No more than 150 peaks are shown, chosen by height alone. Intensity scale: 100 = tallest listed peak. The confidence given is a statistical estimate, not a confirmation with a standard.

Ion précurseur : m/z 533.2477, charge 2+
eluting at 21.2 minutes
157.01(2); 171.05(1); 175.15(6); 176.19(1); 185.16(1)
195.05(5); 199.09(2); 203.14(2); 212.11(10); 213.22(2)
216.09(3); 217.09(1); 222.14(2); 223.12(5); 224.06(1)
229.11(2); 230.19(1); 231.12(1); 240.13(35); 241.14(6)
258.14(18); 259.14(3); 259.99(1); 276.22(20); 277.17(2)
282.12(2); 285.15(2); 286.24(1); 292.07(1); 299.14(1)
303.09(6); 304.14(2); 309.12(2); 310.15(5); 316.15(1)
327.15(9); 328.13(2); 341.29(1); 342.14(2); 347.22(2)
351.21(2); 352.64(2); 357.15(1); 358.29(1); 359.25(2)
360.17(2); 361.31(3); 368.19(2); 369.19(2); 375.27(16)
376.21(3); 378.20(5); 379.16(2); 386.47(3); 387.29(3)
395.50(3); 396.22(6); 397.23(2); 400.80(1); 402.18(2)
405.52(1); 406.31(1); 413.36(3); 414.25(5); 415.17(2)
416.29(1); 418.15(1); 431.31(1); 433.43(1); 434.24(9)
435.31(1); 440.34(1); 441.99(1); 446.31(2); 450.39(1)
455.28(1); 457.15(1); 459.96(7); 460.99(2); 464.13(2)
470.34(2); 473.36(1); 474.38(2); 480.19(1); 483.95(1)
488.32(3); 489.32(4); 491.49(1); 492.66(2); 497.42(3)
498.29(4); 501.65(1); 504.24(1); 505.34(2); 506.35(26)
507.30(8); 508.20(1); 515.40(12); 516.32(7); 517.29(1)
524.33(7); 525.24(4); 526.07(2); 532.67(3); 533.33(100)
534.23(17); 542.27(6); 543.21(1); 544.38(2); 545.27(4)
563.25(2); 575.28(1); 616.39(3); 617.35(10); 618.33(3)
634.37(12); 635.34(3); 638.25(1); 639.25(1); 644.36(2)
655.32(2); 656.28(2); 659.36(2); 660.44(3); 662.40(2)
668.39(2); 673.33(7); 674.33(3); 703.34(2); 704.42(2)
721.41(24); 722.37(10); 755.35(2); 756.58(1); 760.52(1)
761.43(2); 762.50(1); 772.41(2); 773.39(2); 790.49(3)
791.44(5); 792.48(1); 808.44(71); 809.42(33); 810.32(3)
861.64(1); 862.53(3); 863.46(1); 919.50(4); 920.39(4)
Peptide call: EQSSQMVEK (99%)
PTMs: none
Elemental formula: C42H72N12O18S
Error: +0.0 ppm
Share of listed intensity explained: 48%
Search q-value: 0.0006
Residues the ladder does not order: E1-Q2, E8-K9
Matched peaks: y7 at 808.44; b2-H2O at 240.13; y7 iso1 at 809.42; y4 at 506.35; y6 at 721.41; y2 at 276.22; b2 at 258.14; y3 at 375.27; y5 at 634.37; y6 iso1 at 722.37; y5-NH3 at 617.35; b3-H2O at 327.15; y4 iso1 at 507.30; y8-H2O++ at 459.96; b6-H2O at 673.33; prec-H2O++ at 524.33; b5-H2O at 542.27; b4-H2O at 414.25; y7-NH3 at 791.44; y4-NH3 at 489.32; y5-H2O at 616.39; y5-NH3 iso1 at 618.33; y5 iso1 at 635.34; y4-H2O at 488.32; y3 iso1 at 376.21; b7-NH3 at 773.39; b7-H2O at 772.41; y6-NH3 at 704.42; y6-H2O at 703.34; y7-NH3 iso1 at 792.48

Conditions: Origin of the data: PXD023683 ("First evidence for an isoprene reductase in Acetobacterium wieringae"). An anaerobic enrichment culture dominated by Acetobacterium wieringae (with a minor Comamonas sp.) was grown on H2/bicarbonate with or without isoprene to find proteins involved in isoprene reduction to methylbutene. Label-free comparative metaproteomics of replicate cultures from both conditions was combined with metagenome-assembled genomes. Sample details: organism: enrichment culture (Acetobacterium wieringae and Comamonas sp.); material: cells; medium: H2/bicarbonate minimal medium; treatment: no isoprene; time: 10 days. Digestion was done with trypsin. Fragmentation: HCD; instrument: Orbitrap Fusion Lumos. Fragments were measured at unit resolution, so match them within 0.5 m/z.